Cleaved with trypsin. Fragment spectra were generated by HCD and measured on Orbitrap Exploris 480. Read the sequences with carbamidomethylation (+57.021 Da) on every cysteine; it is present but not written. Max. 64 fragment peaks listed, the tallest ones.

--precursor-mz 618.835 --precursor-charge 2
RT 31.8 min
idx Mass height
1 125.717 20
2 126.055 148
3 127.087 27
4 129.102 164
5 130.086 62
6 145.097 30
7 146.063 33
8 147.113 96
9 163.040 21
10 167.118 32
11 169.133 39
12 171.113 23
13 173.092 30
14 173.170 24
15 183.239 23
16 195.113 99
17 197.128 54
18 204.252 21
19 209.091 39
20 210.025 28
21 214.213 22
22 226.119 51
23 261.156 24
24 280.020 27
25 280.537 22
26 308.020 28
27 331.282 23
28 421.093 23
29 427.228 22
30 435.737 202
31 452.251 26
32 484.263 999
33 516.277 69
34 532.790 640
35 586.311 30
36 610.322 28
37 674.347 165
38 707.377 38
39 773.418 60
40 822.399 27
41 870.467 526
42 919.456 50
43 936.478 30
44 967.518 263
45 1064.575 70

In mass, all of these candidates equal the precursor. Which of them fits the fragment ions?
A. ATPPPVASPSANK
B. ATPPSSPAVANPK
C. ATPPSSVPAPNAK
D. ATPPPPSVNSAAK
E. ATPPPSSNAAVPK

Candidate A: ATPPPVASPSANK.

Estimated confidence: confident
Explained peaks: 147.11 is y1+ | 261.16 is y2+ | 516.28 is y5+ | 674.35 is y7+ | 773.42 is y8+ | 870.47 is y9+ | 435.74 is y9++ | 967.52 is y10+ | 484.26 is y10++ | 1064.58 is y11+ | 532.79 is y11++ | 173.09 is b2+ | 129.10 is y1-H2O+ | 130.09 is y1-NH3+ | 427.23 is y9-NH3++ | 145.10 is a2+ | 610.32 is precursor-NH3++ | 167.12 is internal-PP-CO | 169.13 is internal-PV-CO | 171.11 is internal-VA | 195.11 is internal-PP | 197.13 is internal-PV | 452.25 is internal-PPVAS